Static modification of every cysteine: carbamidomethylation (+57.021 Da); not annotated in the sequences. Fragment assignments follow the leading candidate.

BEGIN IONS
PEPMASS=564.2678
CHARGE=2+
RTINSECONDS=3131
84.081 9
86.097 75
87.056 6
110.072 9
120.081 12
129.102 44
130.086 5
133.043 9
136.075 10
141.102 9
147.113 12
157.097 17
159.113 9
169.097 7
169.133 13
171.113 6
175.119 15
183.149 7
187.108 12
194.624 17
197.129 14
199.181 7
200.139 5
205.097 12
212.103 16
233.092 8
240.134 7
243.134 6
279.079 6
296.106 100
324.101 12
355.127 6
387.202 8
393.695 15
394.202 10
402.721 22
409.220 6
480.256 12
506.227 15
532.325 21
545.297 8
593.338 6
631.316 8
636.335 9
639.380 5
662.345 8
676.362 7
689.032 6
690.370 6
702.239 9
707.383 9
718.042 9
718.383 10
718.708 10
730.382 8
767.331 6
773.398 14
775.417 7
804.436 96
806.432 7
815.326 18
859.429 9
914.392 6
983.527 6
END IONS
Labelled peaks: {"y1 +R": 175.119, "y3 +AY": 409.220, "y4 +A": 480.256, "y5 +L": 593.338, "y6 +N": 707.383, "y7 +P": 804.436, "y7 2+": 402.721, "b2 +CY": 324.101, "a1": 133.043, "a2": 296.106, "internal PN": 212.103, "L/I immonium": 86.097, "N immonium": 87.056, "Y immonium": 136.075}
ID: CYPNLAAYR (secure)
PTMs: only the fixed ones
Formula: C50H74N14O14S
Backbone bonds with an ion: 6 of 8
Source protein: Zinc finger protein 646 (ZNF646, O15015)
Residues: 1087-1095
Protein's organism: Homo sapiens
Measured neutral mass: 1126.521 Da
Residues the ladder does not order: C1-Y2, A7-Y8

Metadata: The sample derives from Homo sapiens. Conditions of this sample: strain: U2OS; treatment: hydroxyurea; time: 2 h; extract: His10-SUMO-2 conjugate purification (denaturing). The peptides result from digestion with trypsin. Fragmentation method: HCD.